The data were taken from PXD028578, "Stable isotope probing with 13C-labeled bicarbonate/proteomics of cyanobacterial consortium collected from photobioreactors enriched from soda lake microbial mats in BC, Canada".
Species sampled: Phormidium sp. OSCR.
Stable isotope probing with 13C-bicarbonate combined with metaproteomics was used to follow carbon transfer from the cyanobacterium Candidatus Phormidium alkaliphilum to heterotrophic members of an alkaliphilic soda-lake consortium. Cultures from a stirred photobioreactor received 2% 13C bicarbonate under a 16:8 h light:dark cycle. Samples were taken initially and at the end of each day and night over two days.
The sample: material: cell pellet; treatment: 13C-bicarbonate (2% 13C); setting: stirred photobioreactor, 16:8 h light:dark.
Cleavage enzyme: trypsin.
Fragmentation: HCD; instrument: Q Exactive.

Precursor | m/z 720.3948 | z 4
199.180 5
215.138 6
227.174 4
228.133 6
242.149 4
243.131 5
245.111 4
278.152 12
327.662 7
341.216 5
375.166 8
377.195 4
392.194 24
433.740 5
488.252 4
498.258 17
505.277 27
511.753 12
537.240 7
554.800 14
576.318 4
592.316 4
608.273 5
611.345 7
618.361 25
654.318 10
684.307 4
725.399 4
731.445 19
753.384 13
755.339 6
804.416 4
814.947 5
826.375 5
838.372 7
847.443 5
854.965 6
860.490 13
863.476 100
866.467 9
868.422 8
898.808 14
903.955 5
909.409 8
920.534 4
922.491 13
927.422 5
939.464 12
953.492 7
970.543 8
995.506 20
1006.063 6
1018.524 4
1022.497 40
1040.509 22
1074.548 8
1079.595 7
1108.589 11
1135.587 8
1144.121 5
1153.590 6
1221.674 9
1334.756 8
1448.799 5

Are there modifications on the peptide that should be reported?
Negative.

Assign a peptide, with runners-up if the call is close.
- IAGVNHEFATIPGVREDVLEILLNMK (99%)

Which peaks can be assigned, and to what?
199.180 IL-CO internal
215.138 TI internal
227.174 IL internal
228.133 LN internal
242.149 b3
243.131 LE internal
278.152 y2
341.216 b4
375.166 y3-NH3
392.194 y3
488.252 y4-NH3
505.277 y4
511.753 b10-H2O²⁺
592.316 b6
618.361 y5
654.318 PGVRED internal
731.445 y6
814.947 y14²⁺
854.965 y15-NH3²⁺
860.490 y7
863.476 y15²⁺
868.422 b8
898.808 y24³⁺
903.955 b17²⁺
922.491 y25³⁺
939.464 b9
953.492 b18²⁺
970.543 y17²⁺
1006.063 y18²⁺
1022.497 b10-H2O
1040.509 b10
1074.548 b20²⁺
1079.595 y19²⁺
1135.587 b11-H2O
1144.121 y20²⁺
1153.590 b11

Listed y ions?
y2, y3, y4, y5, y6, y7, y14, y15, y17, y18, y19, y20, y24 and y25.

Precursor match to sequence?
The error is +2.7 ppm relative to the theoretical m/z of 720.3928.

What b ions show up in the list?
b3, b4, b6, b8, b9, b10, b11, b17, b18 and b20.